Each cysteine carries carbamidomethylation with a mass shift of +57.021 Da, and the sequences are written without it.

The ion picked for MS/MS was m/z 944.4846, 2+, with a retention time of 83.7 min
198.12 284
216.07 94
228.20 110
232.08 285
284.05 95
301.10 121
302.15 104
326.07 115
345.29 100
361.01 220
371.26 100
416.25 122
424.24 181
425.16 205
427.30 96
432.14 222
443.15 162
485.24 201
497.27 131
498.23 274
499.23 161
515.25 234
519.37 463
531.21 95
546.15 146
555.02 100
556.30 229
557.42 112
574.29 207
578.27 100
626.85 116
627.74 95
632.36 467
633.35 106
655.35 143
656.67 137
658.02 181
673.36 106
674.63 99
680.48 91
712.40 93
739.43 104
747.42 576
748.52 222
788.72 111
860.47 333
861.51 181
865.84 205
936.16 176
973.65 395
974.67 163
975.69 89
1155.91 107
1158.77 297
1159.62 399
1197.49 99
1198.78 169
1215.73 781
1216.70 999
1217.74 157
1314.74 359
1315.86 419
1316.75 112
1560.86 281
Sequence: ASGLGGMVGGQLLDLSAEGR
P(correct): 0.99
Molecular formula: C78H134N24O28S
Fragment matches: y2 +GR (232.08), y3 +E (361.01), y4 +A (432.14), y5 +S (519.37), y6 +L (632.36), y7 +D (747.42), y8 +L (860.47), y9 +L (973.65), y11 +GQ (1158.77), y12 +G (1215.73), y13 +V (1314.74), y13++ (658.02), b3 +ASG (216.07), b6 +LGG (443.15), b7 +M (574.29), b8 +V (673.36), b3-H2O (198.12), b6-H2O (425.16), b7-H2O (556.30), b8-H2O (655.35), b9-H2O (712.40), a4 (301.10), b7-H2O isotope (557.42), y6 isotope (633.35), y7 isotope (748.52), y8 isotope (861.51), y9 isotope (974.67)

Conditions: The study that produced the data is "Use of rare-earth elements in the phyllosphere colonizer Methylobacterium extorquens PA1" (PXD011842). The sample under study is from Methylorubrum extorquens PA1. Sample details: strain: PA1; material: bacterial cells. Proteolysis was carried out with trypsin. Which instrument and fragmentation? Orbitrap Fusion and HCD. Fragment tolerance: 0.5 m/z.